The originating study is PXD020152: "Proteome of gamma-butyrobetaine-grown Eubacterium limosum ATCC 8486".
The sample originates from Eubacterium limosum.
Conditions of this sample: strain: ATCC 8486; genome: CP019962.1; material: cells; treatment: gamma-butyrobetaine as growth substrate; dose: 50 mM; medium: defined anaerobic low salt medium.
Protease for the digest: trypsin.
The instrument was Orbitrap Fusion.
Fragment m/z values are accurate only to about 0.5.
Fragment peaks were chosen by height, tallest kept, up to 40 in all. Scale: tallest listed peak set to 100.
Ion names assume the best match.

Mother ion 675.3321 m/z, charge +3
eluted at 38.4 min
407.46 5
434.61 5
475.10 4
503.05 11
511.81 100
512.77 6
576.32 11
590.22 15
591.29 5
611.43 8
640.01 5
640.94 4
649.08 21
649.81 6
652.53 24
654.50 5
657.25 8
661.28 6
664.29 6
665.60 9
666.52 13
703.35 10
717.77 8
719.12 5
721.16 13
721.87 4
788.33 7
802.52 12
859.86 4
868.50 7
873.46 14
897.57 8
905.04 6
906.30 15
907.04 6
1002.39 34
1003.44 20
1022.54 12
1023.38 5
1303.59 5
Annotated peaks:
590.22,y5+
721.16,y6+
434.61,y7++
1022.54,y9+
511.81,y9++
576.32,y10++
661.28,y12++
719.12,y13++
906.30,y16++
703.35,b6+
802.52,b7+
873.46,b8+
1002.39,b9+
717.77,b13++
897.57,y16-H2O++
503.05,y9-H2O++ or y9-NH3++
652.53,b12++ or y12-H2O++
591.29,y5+ isotope
1003.44,b9+ isotope
1023.38,y9+ isotope
First choice: VLFDLDVAEPGFMDSVNR
Reliability: 99%
Other contenders: nothing close
Formula: C90H138N22O29S
Monoisotopic mass: 2022.9721 Da
Precursor mass error: +1.2 ppm
Matched intensity: 71%
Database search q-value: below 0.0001
Stretches of unproven order: V1-L2, F3-L5, P10-G11, D14-R18